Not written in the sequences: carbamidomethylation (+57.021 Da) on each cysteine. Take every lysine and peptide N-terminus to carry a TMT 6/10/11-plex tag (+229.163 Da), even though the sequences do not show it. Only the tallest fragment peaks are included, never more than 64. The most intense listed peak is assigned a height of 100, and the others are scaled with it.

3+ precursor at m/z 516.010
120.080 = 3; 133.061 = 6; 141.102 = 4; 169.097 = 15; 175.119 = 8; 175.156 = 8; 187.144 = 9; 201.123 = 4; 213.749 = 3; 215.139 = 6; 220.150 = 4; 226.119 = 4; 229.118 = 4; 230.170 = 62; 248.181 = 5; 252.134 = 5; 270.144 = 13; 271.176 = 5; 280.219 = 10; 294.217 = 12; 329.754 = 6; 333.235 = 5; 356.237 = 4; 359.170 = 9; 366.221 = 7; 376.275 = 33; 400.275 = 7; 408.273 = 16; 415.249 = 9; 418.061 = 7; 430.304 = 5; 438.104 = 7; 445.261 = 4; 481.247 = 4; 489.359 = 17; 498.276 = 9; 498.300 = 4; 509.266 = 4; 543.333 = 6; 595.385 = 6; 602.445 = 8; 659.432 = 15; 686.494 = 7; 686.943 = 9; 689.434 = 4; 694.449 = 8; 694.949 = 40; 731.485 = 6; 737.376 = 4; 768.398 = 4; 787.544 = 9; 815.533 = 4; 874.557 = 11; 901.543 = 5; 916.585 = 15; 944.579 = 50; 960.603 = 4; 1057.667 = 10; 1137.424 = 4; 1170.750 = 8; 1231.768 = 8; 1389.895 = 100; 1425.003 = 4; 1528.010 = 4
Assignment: KVEEIIK
Estimated confidence: medium, 65%
Competing matches: KVEEILK [very low, 30%]
The I/L forms fit the peaks equally well.
Precursor neutral mass: 1545.008 Da
Peak assignments for the first candidate:
ion	m/z
whole tag	230.170
b4	944.579
y1	376.275
y2	489.359
b3^2+	408.273
a4	916.585
b1^2+	294.217
b5	1057.667
a3	787.544
b6	1170.750
y3	602.445
b2	686.494
y4	731.485
b3	815.533

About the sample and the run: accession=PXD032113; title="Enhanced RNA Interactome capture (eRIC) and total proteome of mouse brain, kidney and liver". Taxonomy: Mus musculus. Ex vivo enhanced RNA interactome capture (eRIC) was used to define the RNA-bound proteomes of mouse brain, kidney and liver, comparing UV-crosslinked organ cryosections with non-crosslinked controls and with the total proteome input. Sample details: strain: C57BL/6J; genotype: wild type. Enzyme used for proteolysis: trypsin. MS used: Orbitrap Fusion Lumos.